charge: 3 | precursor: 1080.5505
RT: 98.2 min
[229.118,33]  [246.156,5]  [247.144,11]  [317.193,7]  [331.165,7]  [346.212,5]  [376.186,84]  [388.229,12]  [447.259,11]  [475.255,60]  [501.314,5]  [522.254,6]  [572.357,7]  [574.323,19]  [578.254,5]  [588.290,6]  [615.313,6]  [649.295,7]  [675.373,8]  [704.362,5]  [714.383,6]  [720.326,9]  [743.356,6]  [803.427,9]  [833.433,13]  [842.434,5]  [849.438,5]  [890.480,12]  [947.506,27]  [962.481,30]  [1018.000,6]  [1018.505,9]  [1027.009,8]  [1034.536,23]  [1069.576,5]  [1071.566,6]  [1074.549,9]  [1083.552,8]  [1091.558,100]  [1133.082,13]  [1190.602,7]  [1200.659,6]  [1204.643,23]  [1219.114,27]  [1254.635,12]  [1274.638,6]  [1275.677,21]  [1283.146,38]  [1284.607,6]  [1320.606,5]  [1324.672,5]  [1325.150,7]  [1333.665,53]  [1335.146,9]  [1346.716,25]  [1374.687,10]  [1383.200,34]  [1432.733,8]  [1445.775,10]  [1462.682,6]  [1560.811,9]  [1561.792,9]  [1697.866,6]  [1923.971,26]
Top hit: DIFVVTGAGDVLEPEHDVAAIGSGGNFALAAAR
Match confidence: confident
Alternatives: -
Elemental formula: C143H223N39O47
Share of listed intensity explained: 89%
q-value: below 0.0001
Observed mass: 3238.630 Da
Assignments:
[229.118,33](b2)  [246.156,5](y2)  [247.144,11](int. FV)  [317.193,7](y3)  [331.165,7](none)  [346.212,5](int. FVV)  [376.186,84](b3)  [388.229,12](y4)  [447.259,11](a4)  [475.255,60](b4)  [501.314,5](y5)  [522.254,6](none)  [572.357,7](y6)  [574.323,19](b5)  [578.254,5](int. PEHDV)  [588.290,6](none)  [615.313,6](none)  [649.295,7](int. PEHDVA)  [675.373,8](b6)  [704.362,5](none)  [714.383,6](b7-18)  [720.326,9](none)  [743.356,6](none)  [803.427,9](b8)  [833.433,13](none)  [842.434,5](b9-18)  [849.438,5](y18^2+)  [890.480,12](y9)  [947.506,27](y10)  [962.481,30](y20^2+)  [1018.000,6](y21-18^2+)  [1018.505,9](b20^2+)  [1027.009,8](y21^2+)  [1034.536,23](y11)  [1069.576,5](none)  [1071.566,6](none)  [1074.549,9](b11)  [1083.552,8](y22^2+)  [1091.558,100](y12)  [1133.082,13](y23^2+)  [1190.602,7](y24^2+)  [1200.659,6](none)  [1204.643,23](y13)  [1219.114,27](y25^2+)  [1254.635,12](y26^2+)  [1274.638,6](y27-17^2+)  [1275.677,21](y14)  [1283.146,38](y27^2+)  [1284.607,6](none)  [1320.606,5](none)  [1324.672,5](y28-18^2+)  [1325.150,7](y28-17^2+)  [1333.665,53](y28^2+)  [1335.146,9](none)  [1346.716,25](y15)  [1374.687,10](y29-17^2+)  [1383.200,34](y29^2+)  [1432.733,8](y30^2+)  [1445.775,10](y16)  [1462.682,6](none)  [1560.811,9](y17)  [1561.792,9](none)  [1697.866,6](y18)  [1923.971,26](y20)

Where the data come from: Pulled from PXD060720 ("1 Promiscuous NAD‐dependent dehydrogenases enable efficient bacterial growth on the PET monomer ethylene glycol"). Organism of origin: Paracoccus denitrificans SD1. Sample details: material: cells. The peptides come from proteins digested with trypsin. The peptide ions were fragmented by HCD; the mass spectrometer was Orbitrap Exploris 480.